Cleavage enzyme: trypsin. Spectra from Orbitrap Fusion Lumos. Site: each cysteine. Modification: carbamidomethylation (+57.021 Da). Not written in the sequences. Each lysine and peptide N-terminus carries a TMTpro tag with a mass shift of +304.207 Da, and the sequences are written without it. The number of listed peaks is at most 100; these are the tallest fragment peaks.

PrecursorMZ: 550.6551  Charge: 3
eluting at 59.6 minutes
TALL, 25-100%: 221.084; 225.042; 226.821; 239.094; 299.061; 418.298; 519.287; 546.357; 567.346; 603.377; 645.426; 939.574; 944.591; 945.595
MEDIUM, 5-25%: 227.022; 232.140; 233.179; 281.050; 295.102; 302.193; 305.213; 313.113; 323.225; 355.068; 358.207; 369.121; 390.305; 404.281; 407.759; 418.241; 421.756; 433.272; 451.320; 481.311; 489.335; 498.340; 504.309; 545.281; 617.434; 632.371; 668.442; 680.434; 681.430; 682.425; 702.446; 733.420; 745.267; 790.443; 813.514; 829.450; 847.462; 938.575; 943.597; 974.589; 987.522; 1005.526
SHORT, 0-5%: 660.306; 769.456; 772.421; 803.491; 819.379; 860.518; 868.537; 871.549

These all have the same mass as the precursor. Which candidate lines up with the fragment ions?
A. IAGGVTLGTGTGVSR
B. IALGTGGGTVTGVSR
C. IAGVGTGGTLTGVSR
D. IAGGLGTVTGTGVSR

C

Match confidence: 0.99
Identified fragments:
* 305.213 = whole tag
* 358.207 = y7-H2O^2
* 390.305 = a1
* 418.241 = y4
* 418.298 = b1
* 489.335 = b2
* 519.287 = y5
* 546.357 = b3
* 617.434 = a4
* 632.371 = y6
* 645.426 = b4
* 702.446 = b5
* 733.420 = y7
* 790.443 = y8
* 803.491 = b6
* 829.450 = y9-H2O
* 847.462 = y9
* 860.518 = b7
* 987.522 = y11-H2O
* 1005.526 = y11